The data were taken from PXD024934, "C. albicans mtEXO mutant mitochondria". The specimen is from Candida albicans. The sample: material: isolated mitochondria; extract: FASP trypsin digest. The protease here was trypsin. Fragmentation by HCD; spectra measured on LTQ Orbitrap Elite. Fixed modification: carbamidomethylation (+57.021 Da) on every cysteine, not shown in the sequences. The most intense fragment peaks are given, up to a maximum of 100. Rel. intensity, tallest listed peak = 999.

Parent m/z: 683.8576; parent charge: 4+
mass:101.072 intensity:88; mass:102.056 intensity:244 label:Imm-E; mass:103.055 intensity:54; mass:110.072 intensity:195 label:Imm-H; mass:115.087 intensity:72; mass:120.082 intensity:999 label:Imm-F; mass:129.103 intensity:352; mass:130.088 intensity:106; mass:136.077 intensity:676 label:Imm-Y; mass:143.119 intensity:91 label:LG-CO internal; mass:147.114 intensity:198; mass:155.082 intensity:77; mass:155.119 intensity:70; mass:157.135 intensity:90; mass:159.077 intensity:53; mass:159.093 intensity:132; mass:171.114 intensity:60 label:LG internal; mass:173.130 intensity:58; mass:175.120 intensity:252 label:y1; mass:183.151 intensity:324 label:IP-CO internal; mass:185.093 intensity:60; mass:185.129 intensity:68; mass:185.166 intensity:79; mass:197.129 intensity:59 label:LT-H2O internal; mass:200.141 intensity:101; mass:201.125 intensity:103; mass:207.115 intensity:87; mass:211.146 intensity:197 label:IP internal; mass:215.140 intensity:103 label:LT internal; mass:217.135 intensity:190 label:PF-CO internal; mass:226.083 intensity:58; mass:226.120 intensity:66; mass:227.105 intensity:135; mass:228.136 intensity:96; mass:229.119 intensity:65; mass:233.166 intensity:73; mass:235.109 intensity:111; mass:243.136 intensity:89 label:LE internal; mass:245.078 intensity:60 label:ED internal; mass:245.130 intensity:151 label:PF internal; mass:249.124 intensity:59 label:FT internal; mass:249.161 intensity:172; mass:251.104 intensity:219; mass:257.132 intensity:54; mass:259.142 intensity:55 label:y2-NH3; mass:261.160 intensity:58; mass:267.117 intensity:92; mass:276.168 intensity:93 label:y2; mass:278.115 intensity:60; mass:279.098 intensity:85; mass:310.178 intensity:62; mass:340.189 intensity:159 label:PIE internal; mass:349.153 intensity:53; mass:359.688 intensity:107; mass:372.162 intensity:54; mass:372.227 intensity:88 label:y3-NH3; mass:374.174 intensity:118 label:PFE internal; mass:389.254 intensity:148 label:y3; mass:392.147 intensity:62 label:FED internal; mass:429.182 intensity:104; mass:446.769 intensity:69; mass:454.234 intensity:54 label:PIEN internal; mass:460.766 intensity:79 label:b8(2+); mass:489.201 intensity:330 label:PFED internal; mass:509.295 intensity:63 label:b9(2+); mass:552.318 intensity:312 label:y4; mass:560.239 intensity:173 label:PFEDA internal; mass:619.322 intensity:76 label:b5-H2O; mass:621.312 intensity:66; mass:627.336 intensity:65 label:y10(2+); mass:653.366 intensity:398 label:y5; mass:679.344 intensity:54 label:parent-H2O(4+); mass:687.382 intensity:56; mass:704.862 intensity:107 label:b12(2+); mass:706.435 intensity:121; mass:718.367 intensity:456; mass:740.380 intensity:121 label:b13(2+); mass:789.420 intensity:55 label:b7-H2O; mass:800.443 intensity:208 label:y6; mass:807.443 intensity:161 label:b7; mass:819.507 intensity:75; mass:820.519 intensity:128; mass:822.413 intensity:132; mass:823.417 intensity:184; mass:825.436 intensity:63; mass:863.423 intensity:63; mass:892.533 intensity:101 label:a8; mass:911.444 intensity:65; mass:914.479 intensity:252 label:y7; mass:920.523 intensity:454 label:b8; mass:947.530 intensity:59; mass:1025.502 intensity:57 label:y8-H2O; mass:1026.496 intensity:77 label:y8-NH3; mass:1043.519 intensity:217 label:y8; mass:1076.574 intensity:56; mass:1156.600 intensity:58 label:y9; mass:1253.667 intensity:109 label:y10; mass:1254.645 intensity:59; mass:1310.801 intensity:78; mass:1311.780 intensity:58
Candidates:
1. KLEHELGIPFEDAPIENFTYLTR | 99%
PTMs: none
Formula: C126H190N30O38
Calculated mass: 2731.3857 Da
Intensity explained: 60%
Organism: Candida albicans
Neutral mass: 2731.401 Da
Order taken from the database: K1-G7, F10-D12